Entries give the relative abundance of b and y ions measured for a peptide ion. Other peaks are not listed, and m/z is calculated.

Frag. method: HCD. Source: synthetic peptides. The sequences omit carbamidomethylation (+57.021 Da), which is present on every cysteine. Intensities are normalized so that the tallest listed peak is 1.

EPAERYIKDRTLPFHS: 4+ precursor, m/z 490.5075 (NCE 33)
- 106.05 | 0.840 = y1+,
- 227.10 | 0.124 = b2+,
- 243.11 | 0.673 = y2+,
- 298.14 | 0.058 = b3+,
- 405.23 | 0.111 = y10+++,
- 420.22 | 0.165 = b10+++,
- 429.24 | 0.054 = y7++,
- 486.75 | 0.335 = y8++,
- 487.23 | 0.289 = y4+,
- 511.62 | 0.440 = y12+++,
- 550.80 | 0.712 = y9++,
- 554.63 | 0.251 = y13+++,
- 572.97 | 0.314 = b14+++,
- 578.31 | 1.000 = y14+++,
- 607.34 | 0.227 = y10++,
- 610.66 | 0.211 = y15+++,
- 618.66 | 0.119 = b15+++,
- 629.83 | 0.526 = b10++,
- 701.36 | 0.126 = y6+,
- 831.44 | 0.488 = y13++

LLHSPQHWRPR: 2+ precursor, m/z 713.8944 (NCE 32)
- 175.12 | 0.178 = y1+,
- 272.17 | 0.577 = y2+,
- 364.23 | 0.772 = b3+,
- 428.27 | 0.075 = y3+,
- 451.27 | 0.411 = b4+,
- 488.76 | 0.326 = y7++,
- 532.28 | 0.368 = y8++,
- 600.81 | 1.000 = y9++,
- 614.35 | 0.213 = y4+,
- 657.35 | 0.300 = y10++,
- 751.41 | 0.122 = y5+,
- 813.44 | 0.112 = b7+,
- 976.52 | 0.749 = y7+,
- 999.52 | 0.093 = b8+,
- 1063.55 | 0.321 = y8+,
- 1155.62 | 0.138 = b9+,
- 1200.61 | 0.081 = y9+

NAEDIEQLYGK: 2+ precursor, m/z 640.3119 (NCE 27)
- 147.11 | 0.052 = y1+,
- 186.09 | 0.879 = b2+,
- 204.13 | 0.419 = y2+,
- 315.13 | 0.356 = b3+,
- 367.20 | 0.436 = y3+,
- 425.74 | 0.014 = y7++,
- 430.16 | 0.291 = b4+,
- 480.28 | 0.228 = y4+,
- 483.25 | 0.007 = y8++,
- 543.24 | 0.075 = b5+,
- 547.77 | 0.022 = y9++,
- 583.29 | 0.027 = y10++,
- 608.34 | 0.226 = y5+,
- 672.28 | 0.028 = b6+,
- 737.38 | 0.624 = y6+,
- 800.34 | 0.032 = b7+,
- 850.47 | 0.350 = y7+,
- 913.43 | 0.047 = b8+,
- 965.49 | 0.887 = y8+,
- 1094.54 | 1.000 = y9+,
- 1133.51 | 0.008 = b10+,
- 1165.57 | 0.072 = y10+

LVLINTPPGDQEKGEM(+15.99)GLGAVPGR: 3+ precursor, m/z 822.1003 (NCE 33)
- 175.12 | 0.056 = y1+,
- 213.16 | 0.517 = b2+,
- 326.24 | 0.372 = b3+,
- 329.19 | 0.344 = y3+,
- 428.26 | 0.068 = y4+,
- 439.33 | 0.043 = b4+,
- 499.30 | 0.027 = y5+,
- 556.32 | 0.103 = y6+,
- 594.31 | 0.018 = y12++,
- 722.86 | 0.021 = y14++,
- 726.43 | 0.053 = y8+,
- 808.89 | 0.024 = y16++,
- 857.41 | 0.212 = y17++,
- 873.46 | 0.027 = y9+,
- 898.45 | 0.049 = b17++,
- 905.94 | 1.000 = y18++,
- 956.47 | 0.128 = y19++,
- 1002.50 | 0.019 = y10+,
- 1013.49 | 0.091 = y20++,
- 1059.53 | 0.069 = y11+,
- 1070.03 | 0.053 = y21++,
- 1126.57 | 0.020 = y22++,
- 1187.62 | 0.029 = y12+,
- 1444.72 | 0.039 = y14+,
- 1713.82 | 0.034 = y17+

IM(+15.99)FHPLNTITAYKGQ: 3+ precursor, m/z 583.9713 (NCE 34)
- 147.08 | 0.493 = y1+,
- 204.10 | 0.051 = y2+,
- 261.13 | 0.147 = b2+,
- 332.19 | 0.625 = y3+,
- 378.20 | 0.073 = b6++,
- 435.22 | 0.208 = b7++,
- 485.74 | 0.103 = b8++,
- 495.26 | 0.562 = y4+,
- 545.25 | 0.452 = b4+,
- 566.29 | 0.451 = y5+,
- 642.31 | 0.074 = b5+,
- 667.34 | 1.000 = y6+,
- 755.39 | 0.160 = b6+,
- 780.43 | 0.047 = y7+,
- 869.43 | 0.219 = b7+,
- 881.47 | 0.192 = y8+,
- 970.48 | 0.331 = b8+

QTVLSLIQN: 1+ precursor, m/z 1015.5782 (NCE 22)
- 230.11 | 0.026 = b2+,
- 261.12 | 0.145 = y2+,
- 329.18 | 0.099 = b3+,
- 374.20 | 0.138 = y3+,
- 442.27 | 0.240 = b4+,
- 487.29 | 0.112 = y4+,
- 529.30 | 0.156 = b5+,
- 574.32 | 0.329 = y5+,
- 642.38 | 0.610 = b6+,
- 687.40 | 0.217 = y6+,
- 755.47 | 1.000 = b7+,
- 786.47 | 0.090 = y7+,
- 883.52 | 0.679 = b8+

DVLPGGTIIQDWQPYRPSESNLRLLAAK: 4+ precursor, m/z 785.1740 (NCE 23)
- 147.11 | 0.025 = y1+,
- 215.10 | 0.371 = b2+,
- 328.19 | 0.117 = b3+,
- 482.26 | 0.009 = b5+,
- 615.01 | 0.007 = y16+++,
- 677.04 | 0.043 = y17+++,
- 715.38 | 0.019 = y18+++,
- 758.07 | 0.035 = y19+++,
- 795.76 | 0.077 = y20+++,
- 833.46 | 0.053 = y21+++,
- 857.98 | 0.060 = y15++,
- 867.14 | 0.023 = y22+++,
- 886.15 | 0.035 = y23+++,
- 905.15 | 0.051 = y24+++,
- 920.47 | 0.008 = b16++,
- 922.01 | 0.015 = y16++,
- 937.50 | 1.000 = y25+++,
- 975.20 | 0.040 = y26+++,
- 1015.05 | 0.033 = y17++,
- 1136.60 | 0.042 = y19++,
- 1193.14 | 0.021 = y20++,
- 1249.68 | 0.010 = y21++,
- 1357.22 | 0.009 = y24++

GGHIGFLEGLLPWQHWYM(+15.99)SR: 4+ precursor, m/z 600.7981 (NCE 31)
- 175.12 | 0.109 = y1+,
- 252.11 | 0.096 = b3+,
- 262.15 | 0.024 = y2+,
- 285.15 | 0.017 = b6++,
- 365.19 | 0.071 = b4+,
- 409.19 | 0.017 = y3+,
- 422.21 | 0.079 = b5+,
- 434.72 | 0.053 = b9++,
- 436.20 | 0.176 = y9+++,
- 448.20 | 0.059 = y6++,
- 491.26 | 0.019 = b10++,
- 569.28 | 0.242 = b6+,
- 572.25 | 0.065 = y4+,
- 605.27 | 0.129 = y8++,
- 653.79 | 1.000 = y9++,
- 682.37 | 0.168 = b7+,
- 710.33 | 0.172 = y10++,
- 753.40 | 0.025 = b14++,
- 758.33 | 0.102 = y5+,
- 795.39 | 0.167 = y12++,
- 811.41 | 0.093 = b8+,
- 868.43 | 0.318 = b9+,
- 895.39 | 0.152 = y6+,
- 981.52 | 0.270 = b10+,
- 1023.45 | 0.101 = y7+,
- 1306.58 | 0.064 = y9+

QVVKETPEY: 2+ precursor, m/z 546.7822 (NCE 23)
- 182.08 | 1.000 = y1+,
- 228.13 | 0.230 = b2+,
- 311.12 | 0.051 = y2+,
- 327.20 | 0.039 = b3+,
- 391.72 | 0.012 = b7++,
- 408.18 | 0.690 = y3+,
- 456.25 | 0.242 = b8++,
- 509.22 | 0.095 = y4+,
- 584.34 | 0.019 = b5+,
- 638.27 | 0.025 = y5+,
- 685.39 | 0.207 = b6+,
- 766.36 | 0.207 = y6+,
- 782.44 | 0.017 = b7+,
- 865.43 | 0.620 = y7+,
- 911.48 | 0.308 = b8+,
- 964.50 | 0.047 = y8+

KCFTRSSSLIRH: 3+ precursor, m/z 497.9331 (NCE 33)
- 156.08 | 0.306 = y1+,
- 269.68 | 0.004 = y4++,
- 289.13 | 0.043 = b2+,
- 312.18 | 0.024 = y2+,
- 313.19 | 0.010 = y5++,
- 347.18 | 0.018 = b5++,
- 356.71 | 0.005 = y6++,
- 390.69 | 0.006 = b6++,
- 425.26 | 0.036 = y3+,
- 434.21 | 0.010 = b7++,
- 436.20 | 0.005 = b3+,
- 477.73 | 0.010 = b8++,
- 478.28 | 0.014 = y8++,
- 528.80 | 0.075 = y9++,
- 537.25 | 0.005 = b4+,
- 538.35 | 0.022 = y4+,
- 590.81 | 0.019 = b10++,
- 602.33 | 0.465 = y10++,
- 668.86 | 0.025 = b11++,
- 682.35 | 1.000 = y11++,
- 712.41 | 0.013 = y6+,
- 799.44 | 0.022 = y7+

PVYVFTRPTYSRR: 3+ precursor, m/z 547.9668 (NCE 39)
- 175.12 | 1.000 = y1+,
- 197.13 | 0.479 = b2+,
- 331.22 | 0.012 = y2+,
- 360.19 | 0.126 = b3+,
- 390.21 | 0.028 = y6++,
- 418.25 | 0.007 = y3+,
- 459.26 | 0.015 = b4+,
- 468.26 | 0.012 = y7++,
- 518.79 | 0.029 = y8++,
- 581.32 | 0.011 = y4+,
- 592.32 | 0.141 = y9++,
- 612.82 | 0.019 = b10++,
- 641.85 | 0.161 = y10++,
- 682.36 | 0.008 = y5+,
- 723.39 | 0.447 = y11++,
- 734.39 | 0.022 = b12++,
- 772.92 | 0.153 = y12++,
- 779.42 | 0.080 = y6+